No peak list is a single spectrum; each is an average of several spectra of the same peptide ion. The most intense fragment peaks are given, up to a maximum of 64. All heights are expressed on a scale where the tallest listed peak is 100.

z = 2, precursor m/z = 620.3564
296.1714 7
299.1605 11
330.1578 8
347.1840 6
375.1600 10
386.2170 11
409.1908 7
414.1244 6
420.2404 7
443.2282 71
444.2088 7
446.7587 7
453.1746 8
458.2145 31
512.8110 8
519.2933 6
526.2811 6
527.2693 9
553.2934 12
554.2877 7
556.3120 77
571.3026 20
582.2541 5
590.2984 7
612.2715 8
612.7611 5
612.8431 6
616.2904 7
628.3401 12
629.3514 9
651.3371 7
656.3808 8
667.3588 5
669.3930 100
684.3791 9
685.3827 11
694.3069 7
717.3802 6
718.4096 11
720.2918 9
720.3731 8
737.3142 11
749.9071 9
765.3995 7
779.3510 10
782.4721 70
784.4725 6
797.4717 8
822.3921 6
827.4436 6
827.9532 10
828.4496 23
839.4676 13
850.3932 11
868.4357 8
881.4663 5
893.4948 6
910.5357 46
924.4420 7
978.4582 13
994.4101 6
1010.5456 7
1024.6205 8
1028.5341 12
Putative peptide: DTIQILLGPNR (high)
Molecular formula: C54H94N16O17
Intensity explained: 55%
Peak annotations: b3 330.16; y3 386.22; y4 443.23; b4 458.21; b5-H2O 553.29; b5-NH3 554.29; y5 556.31; b5 571.30; a6 656.38; b6-NH3 667.36; y6 669.39; b6 684.38; y7 782.47; b7 797.47; y8-NH3 893.49; y8 910.54

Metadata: The sample under study is from Zea mays. Fragmentation mode: CID.